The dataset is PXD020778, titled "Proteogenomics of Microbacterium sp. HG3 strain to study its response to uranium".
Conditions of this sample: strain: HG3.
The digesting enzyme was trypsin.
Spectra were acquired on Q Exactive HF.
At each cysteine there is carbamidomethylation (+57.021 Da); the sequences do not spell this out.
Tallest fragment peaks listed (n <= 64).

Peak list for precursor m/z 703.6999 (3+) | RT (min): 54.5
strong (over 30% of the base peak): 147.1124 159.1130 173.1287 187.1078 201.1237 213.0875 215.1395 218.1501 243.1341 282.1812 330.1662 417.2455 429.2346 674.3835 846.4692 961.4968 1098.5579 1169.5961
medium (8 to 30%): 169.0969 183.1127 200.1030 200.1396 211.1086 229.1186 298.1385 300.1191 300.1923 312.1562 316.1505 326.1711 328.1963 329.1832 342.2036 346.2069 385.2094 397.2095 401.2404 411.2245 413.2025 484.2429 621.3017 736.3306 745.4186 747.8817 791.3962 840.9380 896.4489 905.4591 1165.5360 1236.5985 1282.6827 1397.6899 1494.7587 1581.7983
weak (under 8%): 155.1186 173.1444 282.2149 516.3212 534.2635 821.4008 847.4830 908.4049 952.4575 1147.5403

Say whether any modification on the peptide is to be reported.
No modifications to list.

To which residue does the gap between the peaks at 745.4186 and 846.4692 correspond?
With a residue mass of 101.0477, threonine (T) matches the gap of 101.0506.

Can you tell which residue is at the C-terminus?
Lysine (K)

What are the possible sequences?
VSIEVSPDLAHDTAGTVAQAK - very high, 99%

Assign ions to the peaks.
y1 = 147.11 | a2 = 159.11 | b2-H2O = 169.10 | b2 = 187.11 | internal AQ = 200.10 | y2-H2O = 200.14 | y2-NH3 = 201.12 | internal EV-H2O = 211.11 | internal PD = 213.09 | internal IE-CO = 215.14 | y2 = 218.15 | internal EV = 229.12 | internal IE = 243.13 | b3-H2O = 282.18 | internal EVS-H2O = 298.14 | internal SPD = 300.12 | b3 = 300.19 | internal SIE-H2O = 312.16 | internal EVS = 316.15 | internal PDL = 326.17 | y3-H2O = 328.20 | y3-NH3 = 329.18 | internal SIE = 330.17 | internal IEV = 342.20 | y3 = 346.21 | internal PDLA = 397.21 | a4 = 401.24 | b4-H2O = 411.22 | internal EVSP = 413.20 | y4 = 417.25 | b4 = 429.23 | y5 = 516.32 | internal PDLAH = 534.26 | y7 = 674.38 | y8 = 745.42 | y15 2+ = 747.88 | y16 2+ = 791.40 | y17 2+ = 840.94 | y9 = 846.47 | y18-H2O 2+ = 896.45 | y18 2+ = 905.46 | y10 = 961.50 | y11 = 1098.56 | y12 = 1169.60 | y13 = 1282.68 | y14 = 1397.69 | y15 = 1494.76 | y16 = 1581.80

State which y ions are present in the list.
y1, y2, y3, y4, y5, y7, y8, y9, y10, y11, y12, y13, y14, y15, y16, y17 and y18.

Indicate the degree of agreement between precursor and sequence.
That is an error of +1.4 ppm, since the calculated m/z is 703.6989.

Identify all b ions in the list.
b2, b3 and b4.